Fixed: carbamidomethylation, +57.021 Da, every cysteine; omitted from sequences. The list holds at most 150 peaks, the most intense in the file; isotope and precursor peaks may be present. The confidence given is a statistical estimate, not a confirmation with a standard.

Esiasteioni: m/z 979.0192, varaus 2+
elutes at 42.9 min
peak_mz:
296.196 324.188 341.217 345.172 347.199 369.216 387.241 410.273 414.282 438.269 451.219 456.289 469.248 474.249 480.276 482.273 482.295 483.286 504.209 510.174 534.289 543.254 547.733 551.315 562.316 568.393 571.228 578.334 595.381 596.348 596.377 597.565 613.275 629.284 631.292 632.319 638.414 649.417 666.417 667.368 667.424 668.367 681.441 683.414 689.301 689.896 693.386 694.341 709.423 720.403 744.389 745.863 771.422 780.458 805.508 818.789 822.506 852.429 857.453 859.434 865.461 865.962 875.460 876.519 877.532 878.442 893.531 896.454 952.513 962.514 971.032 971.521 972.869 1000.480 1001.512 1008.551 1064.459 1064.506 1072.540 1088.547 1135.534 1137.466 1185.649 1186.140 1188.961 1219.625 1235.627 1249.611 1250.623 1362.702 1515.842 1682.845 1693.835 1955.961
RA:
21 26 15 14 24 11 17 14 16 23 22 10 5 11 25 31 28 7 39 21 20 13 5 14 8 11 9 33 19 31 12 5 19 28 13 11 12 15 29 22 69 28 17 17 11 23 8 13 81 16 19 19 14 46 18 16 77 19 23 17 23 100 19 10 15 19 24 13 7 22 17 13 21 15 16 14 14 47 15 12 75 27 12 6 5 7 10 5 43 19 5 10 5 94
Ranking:
1) NIPLSALIAPDGTM[+15.9949]LSAEK - near certain, 99%
Elemental formula: C85H145N21O29S
Theoretical neutral mass: 1956.0238 Da
Cleavages seen: 9 of 18
Protein match: 3-mercaptopyruvate sulfurtransferase (CCNA_01492, A0A0H3C879)
Protein positions: 202-220
Taxon: Caulobacter vibrioides
Order not fixed by the main ion series: N1-I2, P3-L4, S5-A6, P10-D11, G12-T13, M14-S16, A17-K19
Annotation:
347.199 y3
369.216 int(PLSA)
438.269 b4
482.295 int(PLSAL)
578.334 b6-H2O
595.381 int(PLSALI)
596.348 b6
694.341 y6
709.423 b7
822.506 b8
852.429 y8
865.461 y17 2+
876.519 b9-NH3
893.531 b9
1064.506 y10
1135.534 y11

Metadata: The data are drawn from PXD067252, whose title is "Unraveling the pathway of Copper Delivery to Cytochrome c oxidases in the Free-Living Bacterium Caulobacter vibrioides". Origin (species): Caulobacter vibrioides NA1000. Conditions of this sample: strain: NA1000; material: whole cells. Proteins were cut into peptides with trypsin. Spectrometer: timsTOF Pro.